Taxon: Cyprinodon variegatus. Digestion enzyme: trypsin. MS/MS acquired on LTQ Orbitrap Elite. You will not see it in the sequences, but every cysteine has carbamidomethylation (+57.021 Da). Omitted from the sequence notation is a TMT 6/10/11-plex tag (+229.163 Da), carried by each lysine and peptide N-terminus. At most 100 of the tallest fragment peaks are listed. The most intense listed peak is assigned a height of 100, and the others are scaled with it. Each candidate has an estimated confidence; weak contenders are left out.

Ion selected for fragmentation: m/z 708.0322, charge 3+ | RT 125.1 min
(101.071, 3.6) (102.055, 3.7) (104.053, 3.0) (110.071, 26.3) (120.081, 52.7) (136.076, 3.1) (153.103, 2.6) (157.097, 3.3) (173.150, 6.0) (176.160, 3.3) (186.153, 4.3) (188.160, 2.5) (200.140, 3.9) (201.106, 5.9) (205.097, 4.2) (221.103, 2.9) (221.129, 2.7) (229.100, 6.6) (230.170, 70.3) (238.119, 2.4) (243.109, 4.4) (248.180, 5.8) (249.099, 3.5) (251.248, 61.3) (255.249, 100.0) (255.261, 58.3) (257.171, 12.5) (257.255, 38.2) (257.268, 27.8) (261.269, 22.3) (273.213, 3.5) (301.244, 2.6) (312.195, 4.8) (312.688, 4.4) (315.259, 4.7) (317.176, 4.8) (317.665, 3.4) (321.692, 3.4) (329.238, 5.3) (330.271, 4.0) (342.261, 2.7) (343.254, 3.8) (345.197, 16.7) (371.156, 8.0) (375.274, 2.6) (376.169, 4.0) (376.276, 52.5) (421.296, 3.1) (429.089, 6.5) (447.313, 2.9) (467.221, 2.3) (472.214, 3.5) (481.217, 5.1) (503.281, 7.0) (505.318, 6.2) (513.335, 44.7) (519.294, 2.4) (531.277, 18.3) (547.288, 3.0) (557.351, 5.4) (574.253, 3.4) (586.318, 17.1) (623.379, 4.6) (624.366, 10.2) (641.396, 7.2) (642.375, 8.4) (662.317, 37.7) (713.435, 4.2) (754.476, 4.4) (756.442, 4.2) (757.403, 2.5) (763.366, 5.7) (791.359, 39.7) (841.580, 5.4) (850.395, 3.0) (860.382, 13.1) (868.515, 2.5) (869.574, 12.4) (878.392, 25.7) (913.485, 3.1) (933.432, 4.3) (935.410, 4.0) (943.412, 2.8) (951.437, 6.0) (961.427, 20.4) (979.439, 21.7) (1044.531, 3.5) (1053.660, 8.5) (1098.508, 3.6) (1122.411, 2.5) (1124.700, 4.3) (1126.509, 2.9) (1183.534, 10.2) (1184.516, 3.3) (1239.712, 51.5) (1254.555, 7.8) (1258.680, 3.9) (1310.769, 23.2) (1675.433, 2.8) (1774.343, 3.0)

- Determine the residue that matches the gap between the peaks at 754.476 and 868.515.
  Subtraction gives 114.039, which matches the residue mass of asparagine (N) (114.043).

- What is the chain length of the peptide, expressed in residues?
  Its length is 14 residues.

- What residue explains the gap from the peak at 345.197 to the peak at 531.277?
  The interval measures 186.080 and matches tryptophan (W), residue mass 186.079.

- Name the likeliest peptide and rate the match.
  DWMESTFGANLQHK [confident]

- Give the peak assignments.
  imm Q (101.071), imm E (102.055), imm M (104.053), imm H (110.071), imm F (120.081), intact tag (230.170), int GAN (243.109), y2 2+ (257.171), y3-NH3 2+ (312.688), b1 (345.197), y1 (376.276), a2 (503.281), y2 (513.335), b2 (531.277), y3-H2O (623.379), y3-NH3 (624.366), y3 (641.396), b3 (662.317), y4 (754.476), a4 (763.366), b4 (791.359), a5 (850.395), b5-H2O (860.382), y5 (868.515), b5 (878.392), b6-H2O (961.427), b6 (979.439), a7 (1098.508), b7 (1126.509), b8 (1183.534)

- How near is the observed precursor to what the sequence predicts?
  Theory gives m/z 708.0312; the error is then +1.3 ppm.

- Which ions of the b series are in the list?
  b1, b2, b3, b4, b5, b6, b7 and b8.